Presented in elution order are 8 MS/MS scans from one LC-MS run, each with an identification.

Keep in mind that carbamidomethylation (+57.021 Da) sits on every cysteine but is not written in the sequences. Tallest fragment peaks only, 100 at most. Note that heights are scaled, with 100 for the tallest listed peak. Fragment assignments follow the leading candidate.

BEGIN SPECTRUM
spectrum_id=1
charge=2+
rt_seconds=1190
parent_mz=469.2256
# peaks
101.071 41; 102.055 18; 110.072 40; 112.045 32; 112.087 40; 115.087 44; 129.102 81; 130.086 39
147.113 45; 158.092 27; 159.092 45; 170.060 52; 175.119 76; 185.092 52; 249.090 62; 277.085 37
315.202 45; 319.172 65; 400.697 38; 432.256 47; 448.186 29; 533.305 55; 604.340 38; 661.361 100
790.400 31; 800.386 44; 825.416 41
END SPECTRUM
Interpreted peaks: 175.12 -> y1, 319.17 -> y3, 432.26 -> y4, 533.31 -> y5, 604.34 -> y6, 661.36 -> y7, 790.40 -> y8, 277.09 -> b2, 158.09 -> y1-NH3, 249.09 -> a2, 102.06 -> E immonium, 112.09 -> R-NH3 immonium
Ranking:
* M(+15.99)EGATISGR, high, 99%
Calculated mass: 936.4335 Da
Precursor error: +3.4 ppm
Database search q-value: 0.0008

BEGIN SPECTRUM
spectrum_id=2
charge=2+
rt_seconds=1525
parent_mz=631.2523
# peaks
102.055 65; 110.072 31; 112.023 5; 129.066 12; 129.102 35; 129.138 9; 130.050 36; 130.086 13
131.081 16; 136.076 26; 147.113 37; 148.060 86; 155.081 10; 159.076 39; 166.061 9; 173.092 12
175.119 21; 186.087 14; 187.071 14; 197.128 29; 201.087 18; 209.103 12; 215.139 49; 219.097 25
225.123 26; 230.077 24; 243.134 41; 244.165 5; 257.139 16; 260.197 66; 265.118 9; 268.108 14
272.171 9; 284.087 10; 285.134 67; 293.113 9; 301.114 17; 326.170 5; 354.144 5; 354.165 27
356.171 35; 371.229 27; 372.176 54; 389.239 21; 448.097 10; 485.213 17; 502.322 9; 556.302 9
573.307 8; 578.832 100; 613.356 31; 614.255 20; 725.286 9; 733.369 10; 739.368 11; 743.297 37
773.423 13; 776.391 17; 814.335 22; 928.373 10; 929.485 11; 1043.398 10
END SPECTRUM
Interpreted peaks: 148.06 -> y1, 219.10 -> y2, 285.13 -> b2, 356.17 -> b3, 485.21 -> b4, 614.26 -> b5, 743.30 -> b6, 814.34 -> b7, 928.37 -> b8, 1043.40 -> b9, 130.05 -> y1-H2O, 201.09 -> y2-H2O, 725.29 -> b6-H2O, 257.14 -> a2, 301.11 -> internal AND, 102.06 -> E immonium, 110.07 -> H immonium
Ranking:
* FHAEEEANDAE, high, 99%
Calculated mass: 1260.4895 Da
Precursor error: +0.5 ppm
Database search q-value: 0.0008

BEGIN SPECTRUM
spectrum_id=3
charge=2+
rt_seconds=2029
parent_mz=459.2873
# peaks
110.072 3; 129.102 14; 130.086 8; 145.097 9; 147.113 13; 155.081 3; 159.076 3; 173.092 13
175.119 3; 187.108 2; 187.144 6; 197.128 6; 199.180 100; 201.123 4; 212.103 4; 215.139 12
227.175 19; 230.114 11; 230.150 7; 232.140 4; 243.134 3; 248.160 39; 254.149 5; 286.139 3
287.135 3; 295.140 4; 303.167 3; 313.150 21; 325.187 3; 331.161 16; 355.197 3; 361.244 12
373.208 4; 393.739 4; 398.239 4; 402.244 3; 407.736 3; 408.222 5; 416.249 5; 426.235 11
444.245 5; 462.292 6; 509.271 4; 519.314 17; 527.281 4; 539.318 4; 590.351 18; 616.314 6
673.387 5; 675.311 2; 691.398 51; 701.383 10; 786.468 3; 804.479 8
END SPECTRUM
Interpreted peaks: 147.11 -> y1, 248.16 -> y2, 361.24 -> y3, 462.29 -> y4, 519.31 -> y5, 590.35 -> y6, 691.40 -> y7, 804.48 -> y8, 227.18 -> b2, 129.10 -> y1-H2O, 130.09 -> y1-NH3, 230.15 -> y2-H2O, 673.39 -> y7-H2O, 786.47 -> y8-H2O, 393.74 -> y8-H2O(2+), 539.32 -> b6-H2O, 199.18 -> a2, 145.10 -> internal TA-CO, 155.08 -> internal TA-H2O, 159.08 -> internal GT, 173.09 -> internal TA, 187.14 -> internal LT-CO, 197.13 -> internal LT-H2O, 212.10 -> internal TAG-H2O, 215.14 -> internal LT, 230.11 -> internal TAG, 331.16 -> internal TAGT, 373.21 -> internal GTIT
Ranking:
* LLTAGTITK, high, 99%
Calculated mass: 916.5593 Da
Precursor error: +0.8 ppm
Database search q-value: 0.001
Protein's organism: Synechococcus elongatus

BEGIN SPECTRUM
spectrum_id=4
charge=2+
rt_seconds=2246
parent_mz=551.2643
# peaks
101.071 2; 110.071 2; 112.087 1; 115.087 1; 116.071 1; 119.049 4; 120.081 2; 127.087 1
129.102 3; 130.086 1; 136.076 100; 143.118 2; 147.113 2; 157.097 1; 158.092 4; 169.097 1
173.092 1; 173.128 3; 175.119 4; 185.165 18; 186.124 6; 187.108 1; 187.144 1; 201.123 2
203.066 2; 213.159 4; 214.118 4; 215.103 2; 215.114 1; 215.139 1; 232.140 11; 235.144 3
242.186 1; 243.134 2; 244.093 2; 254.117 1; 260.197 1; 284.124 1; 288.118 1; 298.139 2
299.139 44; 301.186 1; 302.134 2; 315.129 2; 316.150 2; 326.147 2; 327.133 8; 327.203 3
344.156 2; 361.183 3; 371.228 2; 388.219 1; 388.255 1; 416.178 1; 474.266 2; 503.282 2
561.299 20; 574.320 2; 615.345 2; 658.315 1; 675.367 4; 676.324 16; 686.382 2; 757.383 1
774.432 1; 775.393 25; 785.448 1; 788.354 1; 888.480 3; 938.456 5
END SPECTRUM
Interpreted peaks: 175.12 -> y1, 232.14 -> y2, 361.18 -> y3, 474.27 -> y4, 561.30 -> y5, 676.32 -> y6, 775.39 -> y7, 938.46 -> y8, 327.13 -> b2, 158.09 -> y1-NH3, 215.11 -> y2-NH3, 344.16 -> y3-NH3, 658.32 -> y6-H2O, 757.38 -> y7-H2O, 299.14 -> a2, 173.13 -> internal SI-CO, 187.11 -> internal VD-CO, 201.12 -> internal SI, 203.07 -> internal DS, 215.10 -> internal VD, 215.14 -> internal IE-CO, 243.13 -> internal IE, 284.12 -> internal VDS-H2O, 298.14 -> internal DSI-H2O, 302.13 -> internal VDS, 316.15 -> internal DSI, 112.09 -> R-NH3 immonium, 136.08 -> Y immonium
Ranking:
* YYVDSIEGR, high, 99%
Calculated mass: 1100.5138 Da
Precursor error: +0.2 ppm
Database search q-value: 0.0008

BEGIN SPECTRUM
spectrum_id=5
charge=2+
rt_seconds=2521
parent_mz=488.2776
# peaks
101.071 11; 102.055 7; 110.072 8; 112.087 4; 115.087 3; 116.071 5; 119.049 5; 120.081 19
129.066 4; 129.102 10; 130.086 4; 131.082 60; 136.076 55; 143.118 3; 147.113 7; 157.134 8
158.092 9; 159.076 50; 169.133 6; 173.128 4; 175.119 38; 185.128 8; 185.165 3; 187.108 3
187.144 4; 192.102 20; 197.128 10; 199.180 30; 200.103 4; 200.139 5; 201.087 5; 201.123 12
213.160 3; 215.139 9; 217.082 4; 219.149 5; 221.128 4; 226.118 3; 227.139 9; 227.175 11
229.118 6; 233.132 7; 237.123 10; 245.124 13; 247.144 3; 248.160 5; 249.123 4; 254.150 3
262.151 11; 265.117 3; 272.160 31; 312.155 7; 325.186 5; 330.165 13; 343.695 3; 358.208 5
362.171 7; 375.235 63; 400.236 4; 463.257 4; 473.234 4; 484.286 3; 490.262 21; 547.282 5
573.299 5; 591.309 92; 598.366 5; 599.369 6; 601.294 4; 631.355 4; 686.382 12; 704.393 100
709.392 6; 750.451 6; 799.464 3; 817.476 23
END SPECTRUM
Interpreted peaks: 175.12 -> y1, 262.15 -> y2, 375.24 -> y3, 490.26 -> y4, 591.31 -> y5, 704.39 -> y6, 817.48 -> y7, 159.08 -> b2, 272.16 -> b3, 158.09 -> y1-NH3, 245.12 -> y2-NH3, 358.21 -> y3-NH3, 473.23 -> y4-NH3, 237.12 -> y4-NH3(2+), 573.30 -> y5-H2O, 686.38 -> y6-H2O, 343.70 -> y6-H2O(2+), 799.46 -> y7-H2O, 400.24 -> y7-H2O(2+), 254.15 -> b3-H2O, 131.08 -> a2, 157.13 -> internal AI-CO, 173.13 -> internal LS-CO, 185.13 -> internal AI, 187.14 -> internal LT-CO, 197.13 -> internal LT-H2O, 199.18 -> internal IL-CO, 201.12 -> internal LS, 215.14 -> internal LT, 217.08 -> internal TD, 227.18 -> internal IL, 229.12 -> internal DL, 312.16 -> internal LTD-H2O, 330.17 -> internal LTD, 112.09 -> R-NH3 immonium
Ranking:
* SAILTDLSR, high, 99%
Calculated mass: 974.5397 Da
Precursor error: +1.0 ppm
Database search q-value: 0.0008
Protein's organism: Synechococcus elongatus

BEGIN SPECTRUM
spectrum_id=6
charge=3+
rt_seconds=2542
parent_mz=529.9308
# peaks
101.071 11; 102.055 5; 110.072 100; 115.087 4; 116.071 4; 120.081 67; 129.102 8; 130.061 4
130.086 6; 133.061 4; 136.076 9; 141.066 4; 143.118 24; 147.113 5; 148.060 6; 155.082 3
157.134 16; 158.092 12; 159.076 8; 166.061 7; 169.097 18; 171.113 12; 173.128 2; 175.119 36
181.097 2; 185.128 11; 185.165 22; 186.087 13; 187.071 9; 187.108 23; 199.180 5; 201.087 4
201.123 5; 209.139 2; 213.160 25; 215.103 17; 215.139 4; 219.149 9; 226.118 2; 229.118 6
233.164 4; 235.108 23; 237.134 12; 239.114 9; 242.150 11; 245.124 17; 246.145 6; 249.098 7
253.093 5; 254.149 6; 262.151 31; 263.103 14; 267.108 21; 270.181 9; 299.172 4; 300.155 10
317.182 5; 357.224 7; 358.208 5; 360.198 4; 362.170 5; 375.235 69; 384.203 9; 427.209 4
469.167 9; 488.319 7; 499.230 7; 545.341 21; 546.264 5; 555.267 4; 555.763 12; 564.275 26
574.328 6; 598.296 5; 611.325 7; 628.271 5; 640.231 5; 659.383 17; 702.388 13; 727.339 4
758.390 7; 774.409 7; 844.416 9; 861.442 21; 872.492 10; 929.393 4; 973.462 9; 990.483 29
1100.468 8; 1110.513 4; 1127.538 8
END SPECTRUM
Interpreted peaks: 175.12 -> y1, 262.15 -> y2, 375.24 -> y3, 488.32 -> y4, 545.34 -> y5, 659.38 -> y6, 774.41 -> y7, 861.44 -> y8, 990.48 -> y9, 1127.54 -> y10, 564.28 -> y10(2+), 215.10 -> b2, 362.17 -> b3, 598.30 -> b5, 727.34 -> b6, 929.39 -> b8, 1100.47 -> b10, 158.09 -> y1-NH3, 245.12 -> y2-NH3, 357.22 -> y3-H2O, 358.21 -> y3-NH3, 844.42 -> y8-NH3, 973.46 -> y9-NH3, 1110.51 -> y10-NH3, 555.27 -> y10-H2O(2+), 555.76 -> y10-NH3(2+), 187.11 -> a2, 143.12 -> internal GI-CO, 171.11 -> internal GI, 173.13 -> internal IS-CO, 201.12 -> internal IS, 209.14 -> internal VH-CO, 235.11 -> internal DF-CO, 237.13 -> internal VH, 239.11 -> internal HE-CO, 249.10 -> internal HE-H2O, 263.10 -> internal DF, 267.11 -> internal HE, 384.20 -> internal FVH, 469.17 -> internal HESD, 499.23 -> internal DFVH, 102.06 -> E immonium, 110.07 -> H immonium, 120.08 -> F immonium
Ranking:
* VDFVHESDNGIISR, high, 99%
Calculated mass: 1586.7689 Da
Precursor error: +1.1 ppm
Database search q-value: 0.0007
Protein's organism: Synechococcus elongatus

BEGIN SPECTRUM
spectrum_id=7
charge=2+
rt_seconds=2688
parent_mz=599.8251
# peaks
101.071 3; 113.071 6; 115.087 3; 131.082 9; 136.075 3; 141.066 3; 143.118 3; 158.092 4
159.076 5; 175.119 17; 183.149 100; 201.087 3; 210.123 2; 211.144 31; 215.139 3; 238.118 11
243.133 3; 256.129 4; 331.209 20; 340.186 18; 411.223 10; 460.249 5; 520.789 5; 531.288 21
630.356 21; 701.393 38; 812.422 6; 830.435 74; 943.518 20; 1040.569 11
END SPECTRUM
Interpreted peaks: 175.12 -> y1, 331.21 -> y3, 460.25 -> y4, 531.29 -> y5, 630.36 -> y6, 701.39 -> y7, 830.44 -> y8, 943.52 -> y9, 1040.57 -> y10, 520.79 -> y10(2+), 159.08 -> b2, 256.13 -> b3, 158.09 -> y1-NH3, 812.42 -> y8-H2O, 141.07 -> b2-H2O, 238.12 -> b3-H2O, 131.08 -> a2, 183.15 -> internal PI-CO, 201.09 -> internal EA, 211.14 -> internal PI, 215.14 -> internal IE-CO, 243.13 -> internal IE, 340.19 -> internal PIE, 411.22 -> internal PIEA
Ranking:
* GTPIEAVAEGVR, high, 99%
Calculated mass: 1197.6354 Da
Precursor error: +0.2 ppm
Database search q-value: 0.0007
Protein's organism: Synechococcus sp.

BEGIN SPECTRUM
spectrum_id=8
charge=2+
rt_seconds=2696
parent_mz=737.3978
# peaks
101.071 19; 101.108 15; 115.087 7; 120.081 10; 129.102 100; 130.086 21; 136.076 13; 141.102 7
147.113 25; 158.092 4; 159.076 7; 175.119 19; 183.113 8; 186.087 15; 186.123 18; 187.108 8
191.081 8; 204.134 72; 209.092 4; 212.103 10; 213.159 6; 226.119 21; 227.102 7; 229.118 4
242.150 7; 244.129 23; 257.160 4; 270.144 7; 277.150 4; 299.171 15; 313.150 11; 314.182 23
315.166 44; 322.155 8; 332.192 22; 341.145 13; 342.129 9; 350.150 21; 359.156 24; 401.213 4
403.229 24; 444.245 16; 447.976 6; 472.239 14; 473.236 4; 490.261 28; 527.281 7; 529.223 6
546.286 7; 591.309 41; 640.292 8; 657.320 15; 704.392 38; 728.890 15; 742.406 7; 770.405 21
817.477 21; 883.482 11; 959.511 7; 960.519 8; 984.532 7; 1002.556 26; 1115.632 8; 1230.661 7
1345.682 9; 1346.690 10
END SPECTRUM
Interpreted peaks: 147.11 -> y1, 204.13 -> y2, 332.19 -> y3, 403.23 -> y4, 490.26 -> y5, 591.31 -> y6, 704.39 -> y7, 817.48 -> y8, 1002.56 -> y10, 1115.63 -> y11, 1230.66 -> y12, 1345.68 -> y13, 244.13 -> b2, 359.16 -> b3, 472.24 -> b4, 657.32 -> b6, 770.41 -> b7, 883.48 -> b8, 984.53 -> b9, 129.10 -> y1-H2O, 130.09 -> y1-NH3, 186.12 -> y2-H2O, 187.11 -> y2-NH3, 314.18 -> y3-H2O, 315.17 -> y3-NH3, 473.24 -> y5-NH3, 226.12 -> b2-H2O, 227.10 -> b2-NH3, 341.15 -> b3-H2O, 342.13 -> b3-NH3, 640.29 -> b6-NH3, 527.28 -> b10-H2O(2+), 101.11 -> a1, 444.25 -> a4, 742.41 -> a7, 728.89 -> parent-NH3(2+), 158.09 -> internal GQ-CO, 159.08 -> internal SA, 186.09 -> internal GQ, 229.12 -> internal DL, 242.15 -> internal QL, 299.17 -> internal LGQ, 101.07 -> Q immonium, 1346.69 -> y13 isotope
Ranking:
* KDDLGQLLTSAQGK, high, 99%
Calculated mass: 1472.7835 Da
Precursor error: -1.6 ppm
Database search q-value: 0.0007

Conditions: The sample was prepared from Synechococcus elongatus PCC 7942 = FACHB-805. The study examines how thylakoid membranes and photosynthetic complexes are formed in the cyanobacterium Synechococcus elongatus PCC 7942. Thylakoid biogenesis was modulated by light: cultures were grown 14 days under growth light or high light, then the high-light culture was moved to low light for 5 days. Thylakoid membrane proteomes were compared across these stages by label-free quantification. Isolated thylakoid membranes digested in-solution with trypsin (Rapigest, ammonium bicarbonate), C18 StageTip desalting; nanoLC-MS/MS on a Q Exactive in data-dependent top-10 mode; label-free quantification in Progenesis QI. Conditions of this sample: strain: PCC 7942; material: isolated thylakoid membranes; genotype: wild type; medium: BG11; treatment: growth light (40 µmol photons m-2 s-1); time: 14 days. Enzyme: trypsin. Note that the instrument was Q Exactive.